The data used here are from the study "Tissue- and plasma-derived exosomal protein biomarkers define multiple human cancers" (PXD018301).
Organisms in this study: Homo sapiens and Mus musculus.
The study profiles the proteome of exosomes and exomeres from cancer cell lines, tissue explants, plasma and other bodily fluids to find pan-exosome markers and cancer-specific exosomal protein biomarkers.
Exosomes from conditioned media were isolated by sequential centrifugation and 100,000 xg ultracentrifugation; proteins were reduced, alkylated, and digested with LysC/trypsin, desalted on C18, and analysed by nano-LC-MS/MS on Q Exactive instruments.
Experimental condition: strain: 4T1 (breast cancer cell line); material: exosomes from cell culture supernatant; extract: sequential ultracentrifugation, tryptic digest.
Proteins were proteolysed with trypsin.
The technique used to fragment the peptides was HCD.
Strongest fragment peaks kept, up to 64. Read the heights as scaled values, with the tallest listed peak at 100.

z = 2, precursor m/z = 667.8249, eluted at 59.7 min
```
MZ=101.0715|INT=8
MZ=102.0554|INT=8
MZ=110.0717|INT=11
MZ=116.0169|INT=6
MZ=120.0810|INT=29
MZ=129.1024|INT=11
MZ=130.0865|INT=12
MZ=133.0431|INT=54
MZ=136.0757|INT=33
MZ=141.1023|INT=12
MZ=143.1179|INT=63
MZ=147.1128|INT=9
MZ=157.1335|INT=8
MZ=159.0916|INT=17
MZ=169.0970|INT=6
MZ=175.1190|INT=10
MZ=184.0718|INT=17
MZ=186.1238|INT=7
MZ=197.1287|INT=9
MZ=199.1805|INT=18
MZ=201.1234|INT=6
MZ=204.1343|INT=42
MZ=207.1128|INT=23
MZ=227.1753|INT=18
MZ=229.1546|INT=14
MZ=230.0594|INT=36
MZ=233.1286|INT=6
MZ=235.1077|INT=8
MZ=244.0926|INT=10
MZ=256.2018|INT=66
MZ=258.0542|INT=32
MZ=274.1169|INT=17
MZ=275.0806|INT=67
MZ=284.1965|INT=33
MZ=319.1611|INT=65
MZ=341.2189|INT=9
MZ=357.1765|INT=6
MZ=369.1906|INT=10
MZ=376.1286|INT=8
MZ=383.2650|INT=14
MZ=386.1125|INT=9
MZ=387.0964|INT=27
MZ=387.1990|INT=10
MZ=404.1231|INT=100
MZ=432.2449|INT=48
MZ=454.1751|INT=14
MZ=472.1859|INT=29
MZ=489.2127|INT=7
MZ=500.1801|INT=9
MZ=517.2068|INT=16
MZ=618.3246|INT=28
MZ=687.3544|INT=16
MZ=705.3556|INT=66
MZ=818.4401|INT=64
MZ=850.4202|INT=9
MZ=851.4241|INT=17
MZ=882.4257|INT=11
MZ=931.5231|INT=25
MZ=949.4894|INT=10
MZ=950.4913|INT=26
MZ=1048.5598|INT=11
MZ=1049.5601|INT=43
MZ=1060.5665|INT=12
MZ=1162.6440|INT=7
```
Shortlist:
1) C(cam)NEIISWLD(cam)K (prob. 70%)
2) C(cam)NEIISWLDK(cam) (prob. 5%)
Precursor neutral mass: 1333.635 Da
Interpreted peaks (first sequence): {"imm E": 102.0554, "y1-H2O": 129.1024, "y1-NH3": 130.0865, "a1": 133.0431, "y1": 147.1128, "imm W": 159.0916, "internal-II-CO": 199.1805, "internal-IS": 201.1234, "internal-II": 227.1753, "internal-NE": 244.0926, "b2-NH3": 258.0542, "internal-SW": 274.1169, "b2": 275.0806, "y2": 319.1611, "internal-NEI": 357.1765, "a3": 376.1286, "b3-H2O": 386.1125, "b3-NH3": 387.0964, "b3": 404.1231, "y3": 432.2449, "a4": 489.2127, "b4-NH3": 500.1801, "b4": 517.2068, "y4": 618.3246, "y5": 705.3556, "y6": 818.4401, "y7": 931.5231, "y8": 1060.5665}